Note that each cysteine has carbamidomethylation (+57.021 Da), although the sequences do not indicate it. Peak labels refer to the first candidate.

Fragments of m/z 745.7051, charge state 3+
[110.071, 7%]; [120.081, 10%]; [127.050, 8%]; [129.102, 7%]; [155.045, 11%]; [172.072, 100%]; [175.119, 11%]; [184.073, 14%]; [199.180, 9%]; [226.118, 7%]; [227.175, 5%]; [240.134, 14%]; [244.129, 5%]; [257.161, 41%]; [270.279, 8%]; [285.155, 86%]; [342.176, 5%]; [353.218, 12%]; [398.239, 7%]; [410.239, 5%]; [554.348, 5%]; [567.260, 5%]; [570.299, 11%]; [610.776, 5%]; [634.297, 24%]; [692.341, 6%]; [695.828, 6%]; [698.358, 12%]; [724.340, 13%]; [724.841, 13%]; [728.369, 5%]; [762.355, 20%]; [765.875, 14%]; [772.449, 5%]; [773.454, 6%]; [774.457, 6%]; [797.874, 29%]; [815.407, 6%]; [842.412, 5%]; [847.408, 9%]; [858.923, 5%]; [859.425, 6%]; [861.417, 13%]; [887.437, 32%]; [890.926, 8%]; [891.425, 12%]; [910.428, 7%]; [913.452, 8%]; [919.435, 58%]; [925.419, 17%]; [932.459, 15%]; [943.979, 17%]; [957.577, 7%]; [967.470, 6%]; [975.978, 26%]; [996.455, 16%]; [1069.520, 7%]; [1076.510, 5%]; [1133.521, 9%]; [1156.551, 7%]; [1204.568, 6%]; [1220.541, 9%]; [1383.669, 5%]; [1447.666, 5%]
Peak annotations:
175.119	y1
634.297	y5
762.355	y7
925.419	y8
996.455	y9
1133.521	y10
567.260	y10 2+
1220.541	y11
610.776	y11 2+
695.828	y13 2+
1447.666	y14
724.340	y14 2+
797.874	y15 2+
847.408	y16 2+
890.926	y17 2+
919.435	y18 2+
975.978	y19 2+
172.072	b2
285.155	b3
398.239	b4
570.299	y5-CH4SO
698.358	y7-CH4SO
861.417	y8-CH4SO
932.459	y9-CH4SO
1069.520	y10-CH4SO
1156.551	y11-CH4SO
1383.669	y14-CH4SO
692.341	y14-CH4SO 2+
765.875	y15-CH4SO 2+
815.407	y16-CH4SO 2+
858.923	y17-CH4SO 2+
887.437	y18-CH4SO 2+
910.428	y18-H2O 2+
943.979	y19-CH4SO 2+
967.470	y19-NH3 2+
155.045	b2-NH3
728.369	b15-H2O 2+
257.161	a3
199.180	internal II-CO
226.118	internal GAP
227.175	internal II
244.129	internal GSV
110.071	imm H
120.081	imm F
724.841	y14 2+ M+1
859.425	y17-CH4SO 2+ M+1
891.425	y17 2+ M+1
Best candidate: GNIIGSVFGGLSHAYGAPM(ox)TNR (firm, 99%)
Modified residues: oxidation on M19
Calculated mass: 2234.0902 Da
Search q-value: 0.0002
From protein: Ribonuclease III domain (A0A0F7SFG7)
Organism: Phaffia rhodozyma
Observed mass: 2234.093 Da
Order not fixed by the main ion series: G1-N2, G10-L11, G16-A17, P18-N21

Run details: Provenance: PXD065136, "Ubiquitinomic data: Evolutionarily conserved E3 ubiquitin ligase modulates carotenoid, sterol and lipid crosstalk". The biological source of the sample is Phaffia rhodozyma. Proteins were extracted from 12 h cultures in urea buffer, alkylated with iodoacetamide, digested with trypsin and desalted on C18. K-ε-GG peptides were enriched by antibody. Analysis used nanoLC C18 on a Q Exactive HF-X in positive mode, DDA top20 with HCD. Sample conditions: strain: CBS 6938; genotype: wild type; material: cells; time: 12 h culture; extract: K-ε-GG ubiquitin remnant peptide enrichment. Proteins were digested with trypsin. Data were collected with HCD fragmentation on Q Exactive HF-X.